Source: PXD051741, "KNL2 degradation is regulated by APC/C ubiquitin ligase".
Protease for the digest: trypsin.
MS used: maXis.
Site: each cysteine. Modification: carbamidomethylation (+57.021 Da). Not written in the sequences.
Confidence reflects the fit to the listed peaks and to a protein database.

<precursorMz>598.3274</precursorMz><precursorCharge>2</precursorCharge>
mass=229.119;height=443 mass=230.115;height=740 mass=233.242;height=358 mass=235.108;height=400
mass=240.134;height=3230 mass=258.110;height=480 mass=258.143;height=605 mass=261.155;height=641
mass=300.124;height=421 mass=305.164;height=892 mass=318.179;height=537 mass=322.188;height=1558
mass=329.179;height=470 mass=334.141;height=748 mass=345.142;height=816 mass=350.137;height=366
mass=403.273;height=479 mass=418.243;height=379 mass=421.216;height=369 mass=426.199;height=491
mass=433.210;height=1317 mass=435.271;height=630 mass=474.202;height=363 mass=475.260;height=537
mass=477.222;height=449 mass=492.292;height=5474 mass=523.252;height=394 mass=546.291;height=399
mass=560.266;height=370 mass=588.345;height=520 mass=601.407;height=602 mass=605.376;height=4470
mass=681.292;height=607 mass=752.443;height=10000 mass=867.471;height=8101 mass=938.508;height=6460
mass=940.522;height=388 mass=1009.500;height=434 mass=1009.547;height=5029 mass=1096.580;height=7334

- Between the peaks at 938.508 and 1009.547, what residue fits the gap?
  The spacing comes out at 71.039. That corresponds to alanine (A), residue mass 71.037.

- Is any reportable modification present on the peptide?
  No, there is none to report.

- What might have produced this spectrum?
  VSAADFLGIFR
Probability: 0.99

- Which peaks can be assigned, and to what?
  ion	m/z
int SAA	230.12
b3-H2O	240.13
int AAD	258.11
b3	258.14
y2-NH3	305.16
int FLG	318.18
y2	322.19
b4	329.18
int ADF	334.14
int SAAD	345.14
y3-NH3	418.24
b5-H2O	426.20
int DFLG	433.21
y3	435.27
y4	492.29
y5-NH3	588.35
y5	605.38
y6	752.44
y7	867.47
y8	938.51
y9	1009.55
y10	1096.58

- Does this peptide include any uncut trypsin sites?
  The peptide contains none.

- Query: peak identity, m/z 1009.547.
  m/z 1009.547 represents y9, namely the last 9 residues (AADFLGIFR), charge 1+.

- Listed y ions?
  y2, y3, y4, y5, y6, y7, y8, y9 and y10.

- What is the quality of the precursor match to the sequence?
  Calculated m/z 598.3271 implies an error of +0.5 ppm.